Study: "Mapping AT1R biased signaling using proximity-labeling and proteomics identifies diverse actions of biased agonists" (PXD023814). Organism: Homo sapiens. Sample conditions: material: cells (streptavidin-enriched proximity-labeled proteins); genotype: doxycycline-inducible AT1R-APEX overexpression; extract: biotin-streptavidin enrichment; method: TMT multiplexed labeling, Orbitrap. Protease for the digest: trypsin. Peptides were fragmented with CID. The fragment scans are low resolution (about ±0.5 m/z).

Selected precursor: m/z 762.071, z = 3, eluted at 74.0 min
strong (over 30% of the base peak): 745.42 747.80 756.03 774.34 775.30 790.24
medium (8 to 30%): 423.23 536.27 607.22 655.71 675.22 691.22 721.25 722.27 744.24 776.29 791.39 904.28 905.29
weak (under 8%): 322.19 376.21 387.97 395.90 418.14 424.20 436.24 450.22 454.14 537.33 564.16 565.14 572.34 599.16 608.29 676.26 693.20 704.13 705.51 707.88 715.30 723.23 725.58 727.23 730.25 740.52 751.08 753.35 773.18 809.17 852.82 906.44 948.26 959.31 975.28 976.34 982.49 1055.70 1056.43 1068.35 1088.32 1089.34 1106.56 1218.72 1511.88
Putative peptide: [TMT6plex]-MSNLVPPVELANPENQFR, 99%
Elemental formula: C98[13C]4H163N26[15N]O30S
Monoisotopic mass: 2283.1884 Da
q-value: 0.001
Species: Homo sapiens
Residues whose order the peaks leave open: M1-L4, P6-E9, F17-R18
Explained peaks: y2 = 322.19 | y3 = 450.22 | y9-NH3(2+) or y9-H2O(2+) = 536.27 | y4 = 564.16 | b10(2+) = 655.71 | b4 = 675.22 | b11(2+) = 691.22 | y5 = 693.20 | b12(2+) = 747.80 | b5 = 774.34 | b5 13C = 775.30 | y6 = 790.24 | y7 = 904.28 | y8 = 975.28 | y9 = 1088.32